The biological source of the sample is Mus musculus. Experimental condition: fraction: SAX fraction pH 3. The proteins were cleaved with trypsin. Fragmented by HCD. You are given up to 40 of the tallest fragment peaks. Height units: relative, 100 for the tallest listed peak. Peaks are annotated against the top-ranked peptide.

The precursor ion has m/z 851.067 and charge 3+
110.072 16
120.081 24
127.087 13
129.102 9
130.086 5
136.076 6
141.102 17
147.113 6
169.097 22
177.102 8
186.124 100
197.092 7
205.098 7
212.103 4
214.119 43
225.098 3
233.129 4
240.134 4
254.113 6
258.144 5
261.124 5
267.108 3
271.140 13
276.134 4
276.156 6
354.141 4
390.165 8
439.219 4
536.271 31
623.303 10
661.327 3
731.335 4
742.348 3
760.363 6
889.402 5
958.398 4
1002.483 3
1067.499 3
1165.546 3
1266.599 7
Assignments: 186.124 [a2]; 214.119 [b2]; 536.271 [y4]; 120.081 [imm. F]; 110.072 [imm. H]; 271.140 [b3]; 623.303 [y5]; 129.102 [y1-H2O]; 177.102 [internal-GF-CO]; 390.165 [internal-PYE]; 205.098 [internal-GF]; 197.092 [b2-NH3]; 1266.599 [y10]; 147.113 [y1]; 254.113 [b3-NH3]; 276.156 [y2]; 760.363 [y6]; 136.076 [imm. Y]; 258.144 [y2-H2O]; 130.086 [y1-NH3]; 261.124 [internal-PY]; 889.402 [y7]; 233.129 [internal-PY-CO]; 276.134 [internal-GFA]; 439.219 [y3]; 354.141 [internal-SEH]; 1002.483 [y8]; 267.108 [internal-EH]; 1067.499 [y18(2+)]; 1165.546 [y9]; 225.098 [internal-HS]; 742.348 [y6-H2O]
Sequences that fit:
1. NVGFATNDSEHITYLEHSPYEK 0.95
PTMs: none
Chemical formula: C113H163N29O39
Monoisotopic mass: 2550.1663 Da
Intensity explained: 84%
Cleavages seen: 13 of 21
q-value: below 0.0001
Organism: Mus musculus
Observed mass: 2550.179 Da
Order taken from the database: N1-V2, A5-I12